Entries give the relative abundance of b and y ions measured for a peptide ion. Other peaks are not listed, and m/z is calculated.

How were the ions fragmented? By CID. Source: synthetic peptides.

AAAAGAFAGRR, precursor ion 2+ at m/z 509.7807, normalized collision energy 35
[
175.119	60% "y1"
214.119	53% "b3"
285.156	17% "b4"
303.677	12% "y5^2"
331.220	4% "y2"
339.196	14% "y6^2"
342.177	27% "b5"
367.706	19% "y7^2"
388.242	18% "y3"
403.225	38% "y8^2"
413.214	30% "b6"
422.725	17% "b10^2"
438.744	100% "y9^2"
459.279	31% "y4"
474.262	43% "y10^2"
560.283	26% "b7"
606.347	30% "y5"
631.320	16% "b8"
677.384	17% "y6"
688.341	4% "b9"
734.406	36% "y7"
805.443	14% "y8"
844.442	97% "b10"
876.480	6% "y9"
]

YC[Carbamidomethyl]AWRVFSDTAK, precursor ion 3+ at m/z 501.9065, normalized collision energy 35
[
319.198	5% "y3"
324.101	14% "b2"
369.163	3% "b5^2"
395.138	2% "b3"
418.697	2% "b6^2"
434.225	1% "y4"
462.251	3% "y8^2"
492.231	4% "b7^2"
521.257	5% "y5"
555.291	14% "y9^2"
581.218	1% "b4"
590.809	100% "y10^2"
593.261	4% "b9^2"
668.325	3% "y6"
670.824	16% "y11^2"
]

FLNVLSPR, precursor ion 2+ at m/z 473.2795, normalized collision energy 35
[
175.119	9% "y1"
261.160	37% "b2"
272.172	26% "y2"
343.203	9% "y6^2"
359.204	79% "y3"
375.203	49% "b3"
571.356	32% "y5"
587.355	42% "b5"
674.387	9% "b6"
685.399	100% "y6"
798.483	2% "y7"
]